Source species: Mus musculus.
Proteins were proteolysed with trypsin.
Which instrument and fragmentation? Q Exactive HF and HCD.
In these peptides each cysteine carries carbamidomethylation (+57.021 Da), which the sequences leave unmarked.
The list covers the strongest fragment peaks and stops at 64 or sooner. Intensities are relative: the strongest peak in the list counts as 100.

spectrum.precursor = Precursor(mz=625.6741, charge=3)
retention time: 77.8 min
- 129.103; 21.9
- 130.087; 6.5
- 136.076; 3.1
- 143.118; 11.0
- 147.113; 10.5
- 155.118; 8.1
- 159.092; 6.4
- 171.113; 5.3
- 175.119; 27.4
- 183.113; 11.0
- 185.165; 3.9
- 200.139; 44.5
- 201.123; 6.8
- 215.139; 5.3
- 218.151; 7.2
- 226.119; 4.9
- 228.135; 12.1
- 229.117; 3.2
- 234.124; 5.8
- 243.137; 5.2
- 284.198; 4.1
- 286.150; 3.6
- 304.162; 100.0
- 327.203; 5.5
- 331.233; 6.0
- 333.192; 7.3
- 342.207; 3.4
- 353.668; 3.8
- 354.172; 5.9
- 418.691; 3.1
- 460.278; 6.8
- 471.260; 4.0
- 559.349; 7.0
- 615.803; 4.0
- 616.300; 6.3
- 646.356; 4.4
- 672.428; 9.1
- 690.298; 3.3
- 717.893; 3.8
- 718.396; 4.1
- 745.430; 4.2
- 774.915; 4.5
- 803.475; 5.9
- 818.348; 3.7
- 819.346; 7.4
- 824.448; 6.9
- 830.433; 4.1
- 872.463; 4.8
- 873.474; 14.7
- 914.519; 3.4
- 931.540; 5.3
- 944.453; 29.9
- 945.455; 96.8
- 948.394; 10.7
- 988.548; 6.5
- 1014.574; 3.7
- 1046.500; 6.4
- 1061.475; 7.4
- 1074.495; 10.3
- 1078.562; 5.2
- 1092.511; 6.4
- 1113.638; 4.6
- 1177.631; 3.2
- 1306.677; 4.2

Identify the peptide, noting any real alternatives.
1. NLVNKEVM(ox)QMLVELAK (confidence 0.99)

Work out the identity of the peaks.
- a2, 200.139
- y1-18, 129.103
- b2, 228.135
- y1, 147.113
- y6, 672.428
- y2, 218.151
- y5, 559.349
- y14^2+, 824.448
- y4, 460.278
- y2-17, 201.123
- y1-17, 130.087
- y3, 331.233
- y7, 803.475
- b3, 327.203
- y8, 931.540
- y9, 1078.562
- y15-17^2+, 872.463
- y10-64, 1113.638
- y13^2+, 774.915
- y11, 1306.677
- y12^2+ isotope, 718.396
- int(VNKE), 471.260
- y12^2+, 717.893
- y9-64, 1014.574
- y8-17, 914.519
- y10, 1177.631